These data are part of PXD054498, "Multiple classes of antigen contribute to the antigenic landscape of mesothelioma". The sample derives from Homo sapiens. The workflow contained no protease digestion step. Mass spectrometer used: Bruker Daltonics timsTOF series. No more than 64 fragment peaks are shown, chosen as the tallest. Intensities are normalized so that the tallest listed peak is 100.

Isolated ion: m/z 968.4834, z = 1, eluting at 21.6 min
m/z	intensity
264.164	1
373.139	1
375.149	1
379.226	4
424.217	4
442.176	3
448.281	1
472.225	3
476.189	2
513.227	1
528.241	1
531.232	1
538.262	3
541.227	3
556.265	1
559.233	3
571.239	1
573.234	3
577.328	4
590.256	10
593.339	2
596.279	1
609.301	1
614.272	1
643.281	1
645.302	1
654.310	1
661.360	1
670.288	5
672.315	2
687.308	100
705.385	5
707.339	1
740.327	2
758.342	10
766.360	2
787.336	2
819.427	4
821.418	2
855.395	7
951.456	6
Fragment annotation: 590.256 (y5), 687.308 (y6 +P), 758.342 (y7 +A), 855.395 (y8 +P), 379.226 (b4), 577.328 (b6 +PT), 705.385 (b7 +Q), 819.427 (b8 +N), 740.327 (y7-H2O), 951.456 (parent-NH3), 424.217 (int(PPTQ)), 538.262 (int(PPTQN))
First choice: LPAPPTQNM
Probability: 0.99
Elemental formula: C42H69N11O13S
Monoisotopic mass: 967.4797 Da
Precursor error: -3.7 ppm
Matched intensity: 75%
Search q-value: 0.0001
Residues whose order the peaks leave open: P5-T6